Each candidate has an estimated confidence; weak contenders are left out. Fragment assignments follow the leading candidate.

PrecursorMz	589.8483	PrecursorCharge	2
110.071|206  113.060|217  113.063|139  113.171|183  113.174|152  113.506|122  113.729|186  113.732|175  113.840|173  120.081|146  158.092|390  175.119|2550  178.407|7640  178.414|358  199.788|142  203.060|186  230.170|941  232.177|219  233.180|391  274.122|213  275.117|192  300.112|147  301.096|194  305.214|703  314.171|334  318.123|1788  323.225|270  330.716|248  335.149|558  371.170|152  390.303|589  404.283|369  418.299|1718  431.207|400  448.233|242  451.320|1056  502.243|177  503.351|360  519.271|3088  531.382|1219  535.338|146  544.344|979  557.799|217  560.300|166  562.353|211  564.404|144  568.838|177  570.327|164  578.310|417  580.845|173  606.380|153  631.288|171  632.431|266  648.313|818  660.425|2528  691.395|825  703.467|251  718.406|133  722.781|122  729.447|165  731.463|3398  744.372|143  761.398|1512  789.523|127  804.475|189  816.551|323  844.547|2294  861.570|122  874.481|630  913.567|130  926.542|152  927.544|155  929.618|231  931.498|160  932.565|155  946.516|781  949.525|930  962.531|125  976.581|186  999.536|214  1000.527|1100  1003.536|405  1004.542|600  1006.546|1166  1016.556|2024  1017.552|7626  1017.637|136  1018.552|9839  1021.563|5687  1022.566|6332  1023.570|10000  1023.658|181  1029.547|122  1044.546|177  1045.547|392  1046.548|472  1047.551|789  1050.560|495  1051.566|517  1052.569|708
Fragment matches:
731.463,b4
519.271,y4
175.119,y1
660.425,b3
844.547,b5
318.123,y2-NH3
418.299,b1
761.398,y6
531.382,b2
648.313,y5
305.214,tag ion
390.303,a1
335.149,y2
431.207,y3-NH3
158.092,y1-NH3
314.171,internal LEA
816.551,a5
632.431,a3
703.467,a4
448.233,y3
502.243,y4-NH3
580.845,parent-H2O(2+)
631.288,y5-NH3
744.372,y6-NH3
Peptide call: (+304.21)-LLEALC(+57.02)R
Confidence: 99%
Modified residues: a TMTpro tag on the N-terminus and carbamidomethylation on C6 | Monoisotopic mass: 1177.6814 Da | Intensity explained: 26% | Bond coverage: 6 of 6 | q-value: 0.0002 | Neutral mass: 1177.682 Da | Stretches of unproven order: none

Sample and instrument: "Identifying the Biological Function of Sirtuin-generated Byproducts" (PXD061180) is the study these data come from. The origin of the sample is Homo sapiens. The sample: strain: HCT116; material: cell lysate; extract: soluble fraction after 48-58 °C heat gradient; multiplexed treatments: water control, O-acetyl-ADP-ribose, ADP-ribose, nicotinamide, NAD, AMP (1 mM each). enzyme=trypsin. Acquisition details: instrument Orbitrap Fusion Lumos, fragmentation HCD.